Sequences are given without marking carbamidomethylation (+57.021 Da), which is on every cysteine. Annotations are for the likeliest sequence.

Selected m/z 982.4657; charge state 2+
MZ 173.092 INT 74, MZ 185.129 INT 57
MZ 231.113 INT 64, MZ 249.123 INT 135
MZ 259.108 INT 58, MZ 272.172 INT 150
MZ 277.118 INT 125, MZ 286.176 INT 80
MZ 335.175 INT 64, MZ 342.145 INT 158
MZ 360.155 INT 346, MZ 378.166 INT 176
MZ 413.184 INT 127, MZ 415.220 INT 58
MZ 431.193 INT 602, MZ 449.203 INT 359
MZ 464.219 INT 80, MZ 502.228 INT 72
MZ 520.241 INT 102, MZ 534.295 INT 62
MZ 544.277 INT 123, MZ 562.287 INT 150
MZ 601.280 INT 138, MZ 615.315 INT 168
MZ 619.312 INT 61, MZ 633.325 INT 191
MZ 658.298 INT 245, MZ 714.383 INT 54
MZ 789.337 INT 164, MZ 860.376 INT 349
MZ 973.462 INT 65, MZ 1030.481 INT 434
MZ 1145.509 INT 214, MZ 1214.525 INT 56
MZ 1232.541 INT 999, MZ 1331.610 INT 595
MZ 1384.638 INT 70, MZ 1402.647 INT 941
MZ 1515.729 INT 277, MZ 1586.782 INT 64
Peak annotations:
* 173.092 = TA internal
* 185.129 = AI internal
* 249.123 = a2
* 259.108 = b2-H2O
* 277.118 = b2
* 286.176 = TAI internal
* 335.175 = y3
* 360.155 = b3-H2O
* 378.166 = b3
* 431.193 = b4-H2O
* 449.203 = b4
* 464.219 = y4
* 534.295 = a5
* 544.277 = b5-H2O
* 562.287 = b5
* 601.280 = y5
* 615.315 = b6-H2O
* 633.325 = b6
* 658.298 = y6
* 714.383 = b7-H2O
* 789.337 = y7
* 860.376 = y8
* 973.462 = y9
* 1030.481 = y10
* 1145.509 = y11
* 1214.525 = y12-H2O
* 1232.541 = y12
* 1331.610 = y13
* 1384.638 = y14-H2O
* 1402.647 = y14
* 1515.729 = y15
Best candidate: EFTAIAVSDGIAMGHEGMK (99%)
Formula: C84H134N22O28S2
Calculated mass: 1962.9179 Da
Mass error: -0.6 ppm
Bonds covered: 15 of 18
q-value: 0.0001

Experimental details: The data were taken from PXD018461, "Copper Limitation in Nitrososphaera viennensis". Sample origin: Nitrososphaera viennensis EN76. Recorded for this sample: strain: EN76; material: cells; treatment: copper limitation (TETA chelator); time: 13 days; extract: TRIzol protein extract. Proteins were digested with trypsin. Spectra were acquired on Q Exactive Plus. Multiply charged fragments may be listed at their singly charged m/z, since the data were charge-deconvoluted.